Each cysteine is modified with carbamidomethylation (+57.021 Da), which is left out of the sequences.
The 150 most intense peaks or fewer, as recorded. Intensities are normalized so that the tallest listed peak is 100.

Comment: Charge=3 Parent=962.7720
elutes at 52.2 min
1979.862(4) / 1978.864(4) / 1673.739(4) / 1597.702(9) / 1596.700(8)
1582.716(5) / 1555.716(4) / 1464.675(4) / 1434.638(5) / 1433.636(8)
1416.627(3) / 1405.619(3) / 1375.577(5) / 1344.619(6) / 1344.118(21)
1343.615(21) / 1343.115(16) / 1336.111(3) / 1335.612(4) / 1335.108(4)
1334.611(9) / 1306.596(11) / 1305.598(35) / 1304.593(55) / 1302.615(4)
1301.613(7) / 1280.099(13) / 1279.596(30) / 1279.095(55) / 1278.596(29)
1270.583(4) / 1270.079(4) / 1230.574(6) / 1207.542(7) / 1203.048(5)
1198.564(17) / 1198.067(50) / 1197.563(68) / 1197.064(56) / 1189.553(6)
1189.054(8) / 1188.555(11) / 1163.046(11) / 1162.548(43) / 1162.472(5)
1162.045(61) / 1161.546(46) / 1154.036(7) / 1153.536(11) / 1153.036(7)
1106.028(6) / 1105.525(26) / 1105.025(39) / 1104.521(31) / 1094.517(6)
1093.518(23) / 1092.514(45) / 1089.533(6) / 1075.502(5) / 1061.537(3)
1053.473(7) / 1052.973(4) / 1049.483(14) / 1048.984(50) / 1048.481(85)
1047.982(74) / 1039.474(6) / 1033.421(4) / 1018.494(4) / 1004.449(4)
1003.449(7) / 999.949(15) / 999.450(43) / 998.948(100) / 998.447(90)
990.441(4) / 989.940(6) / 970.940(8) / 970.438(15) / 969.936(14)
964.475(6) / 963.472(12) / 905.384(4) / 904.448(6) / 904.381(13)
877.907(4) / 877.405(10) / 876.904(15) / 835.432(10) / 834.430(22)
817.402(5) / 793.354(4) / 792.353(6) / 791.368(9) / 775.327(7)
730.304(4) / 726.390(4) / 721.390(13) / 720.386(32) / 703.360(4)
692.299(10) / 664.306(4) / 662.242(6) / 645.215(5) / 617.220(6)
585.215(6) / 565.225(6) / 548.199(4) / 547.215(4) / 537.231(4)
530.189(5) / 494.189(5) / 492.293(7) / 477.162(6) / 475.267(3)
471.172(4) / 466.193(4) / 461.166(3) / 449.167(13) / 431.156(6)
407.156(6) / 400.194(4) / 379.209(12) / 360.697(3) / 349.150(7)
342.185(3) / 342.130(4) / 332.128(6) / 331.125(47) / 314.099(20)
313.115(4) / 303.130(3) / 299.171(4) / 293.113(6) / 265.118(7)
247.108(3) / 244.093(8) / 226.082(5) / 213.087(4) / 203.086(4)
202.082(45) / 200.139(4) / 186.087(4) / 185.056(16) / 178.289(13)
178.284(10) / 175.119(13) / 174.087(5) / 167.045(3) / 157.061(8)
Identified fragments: 174.087 a2, 175.119 y1, 185.056 b2-NH3, 186.087 internal AN, 202.082 b2, 203.086 b2 13C, 213.087 internal PD, 226.082 internal NE-H2O, 244.093 internal NE, 265.118 internal EY-CO, 293.113 internal EY, 299.171 internal ANL, 303.130 a3, 313.115 b3-H2O, 314.099 b3-NH3, 331.125 b3, 332.128 b3 13C, 342.130 internal EPD, 342.185 internal PML, 349.150 internal YAN, 360.697 y6++, 379.209 y3, 400.194 internal GGER, 407.156 internal NEY, 466.193 a4, 471.172 internal EPDE, 475.267 y4-NH3, 477.162 b4-NH3, 492.293 y4, 494.189 b4, 537.231 a5, 547.215 b5-H2O, 548.199 b5-NH3, 565.225 b5, 585.215 internal PDEEN, 662.242 b6-NH3, 703.360 y6-NH3, 720.386 y6, 721.390 y6 13C, 775.327 b7-NH3, 792.353 b7, 793.354 b7 13C, 817.402 y7-NH3, 834.430 y7, 835.432 y7 13C, 876.904 y14++, 877.405 y14++ 13C, 877.907 y14++ 13C2, 969.936 y16++, 970.438 y16++ 13C, 970.940 y16++ 13C2, 989.940 y17-NH3++, 990.441 y17-NH3++ 13C, 998.447 y17++, 998.948 y17++ 13C, 999.450 y17++ 13C2, 999.949 y17++ 13C3, 1039.474 y18-NH3++, 1047.982 y18++, 1048.481 y18++ 13C, 1048.984 y18++ 13C2, 1049.483 y18++ 13C3, 1092.514 y9, 1093.518 y9 13C, 1094.517 y9 13C2, 1104.521 y19++, 1105.025 y19++ 13C, 1105.525 y19++ 13C2, 1106.028 y19++ 13C3, 1153.036 y20-NH3++, 1153.536 y20-NH3++ 13C, 1154.036 y20-NH3++ 13C2, 1161.546 y20++, 1162.045 y20++ 13C, 1162.548 y20++ 13C2, 1163.046 y20++ 13C3, 1188.555 y21-NH3++, 1189.054 y21-NH3++ 13C, 1189.553 y21-NH3++ 13C2, 1197.064 y21++, 1197.563 y21++ 13C, 1198.067 y21++ 13C2, 1198.564 y21++ 13C3, 1207.542 y10, 1270.079 y22-NH3++, 1270.583 y22-NH3++ 13C, 1278.596 y22++, 1279.095 y22++ 13C, 1279.596 y22++ 13C2, 1280.099 y22++ 13C3, 1304.593 y11, 1305.598 y11 13C, 1306.596 y11 13C2, 1334.611 y23-NH3++, 1335.108 y23-NH3++ 13C, 1335.612 y23-NH3++ 13C2, 1336.111 y23-NH3++ 13C3, 1343.115 y23++, 1343.615 y23++ 13C, 1344.118 y23++ 13C2, 1344.619 y23++ 13C3, 1433.636 y12, 1434.638 y12 13C, 1582.716 b14, 1596.700 y13, 1597.702 y13 13C, 1978.864 y17-NH3, 1979.862 y17-NH3 13C
Best hit: SNEYANLVGGERYEPDEENPMLGFR
Estimated probability: 0.99
Mods: none | Chemical formula: C124H184N34O44S | Calculated monoisotopic mass: 2885.2926 Da | Organism: Escherichia coli | Order taken from the database: S1-N2, G10-E11, P20-M21, G23-F24

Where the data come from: Taxon: Escherichia coli. Recorded for this sample: run type: fraction series; strain: K12; material: affinity pull-down eluate from cell lysate; genotype: SPA-tagged yacL; treatment: anti-FLAG pull-down, bait YacL; extract: sulfo-SDA crosslinked tryptic peptides, peptide size exclusion fraction; fraction: SEC fraction 08. Peptides were produced with trypsin as the protease. Acquisition was done on Orbitrap Fusion Lumos.